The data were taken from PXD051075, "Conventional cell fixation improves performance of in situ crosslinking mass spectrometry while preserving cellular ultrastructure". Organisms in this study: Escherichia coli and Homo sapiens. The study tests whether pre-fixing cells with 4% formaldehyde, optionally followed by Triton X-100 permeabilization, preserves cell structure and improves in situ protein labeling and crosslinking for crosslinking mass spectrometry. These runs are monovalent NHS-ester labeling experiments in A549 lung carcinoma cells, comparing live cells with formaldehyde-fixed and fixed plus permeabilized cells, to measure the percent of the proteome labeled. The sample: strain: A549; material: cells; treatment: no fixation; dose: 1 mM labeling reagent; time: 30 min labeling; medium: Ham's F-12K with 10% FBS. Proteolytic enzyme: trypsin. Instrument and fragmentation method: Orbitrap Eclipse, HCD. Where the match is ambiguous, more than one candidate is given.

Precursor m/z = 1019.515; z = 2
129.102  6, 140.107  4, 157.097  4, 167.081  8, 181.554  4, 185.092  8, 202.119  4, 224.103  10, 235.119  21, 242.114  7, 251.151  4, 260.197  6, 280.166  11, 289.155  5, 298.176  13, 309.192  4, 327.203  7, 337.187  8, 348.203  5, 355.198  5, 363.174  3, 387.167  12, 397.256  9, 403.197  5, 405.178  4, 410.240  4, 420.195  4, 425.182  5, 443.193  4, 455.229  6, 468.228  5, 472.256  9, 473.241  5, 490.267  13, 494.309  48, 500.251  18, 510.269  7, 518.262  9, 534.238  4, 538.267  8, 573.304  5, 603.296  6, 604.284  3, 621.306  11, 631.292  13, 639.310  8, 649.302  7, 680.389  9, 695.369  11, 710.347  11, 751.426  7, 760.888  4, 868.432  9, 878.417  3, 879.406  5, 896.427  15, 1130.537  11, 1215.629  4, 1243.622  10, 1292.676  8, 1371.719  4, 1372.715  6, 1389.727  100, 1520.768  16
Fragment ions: 1389.727 is y12 | 494.309 is y4 | 235.119 is int(PH) | 500.251 is b5-H2O | 1520.768 is y13 | 490.267 is a5 | 298.176 is int(PSL) | 631.292 is b6-H2O | 387.167 is b4-H2O | 621.306 is a6 | 280.166 is int(PSL-H2O) | 695.369 is y12^2 | 224.103 is int(GPS-H2O) | 680.389 is y5 | 397.256 is y3 | 518.262 is b5 | 185.092 is int(PS) | 167.081 is int(PS-H2O) | 1292.676 is y11 | 639.310 is int(PGGNK[+56.0262]E) | 649.302 is b6 | 751.426 is y6 | 242.114 is int(GPS) | 510.269 is int(PGGNK[+56.0262]) | 129.102 is y1-H2O | 260.197 is y2 | 1372.715 is y12-H2O 13C | 348.203 is int(PHI) | 355.198 is int(GPSL) | 405.178 is b4 | 1371.719 is y12-H2O | 157.097 is int(PS-CO) | 760.888 is y13^2 | 251.151 is int(HI)
Sequences that fit:
  YGPSLMPGGNK[+56.0262]EAWPHIK: 85%
Calculated monoisotopic mass: 2037.0142 Da
Intensity explained: 71%
Cleavages seen: 9 of 17
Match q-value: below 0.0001
Order taken from the database: Y1-S4, G8-E12, I17-K18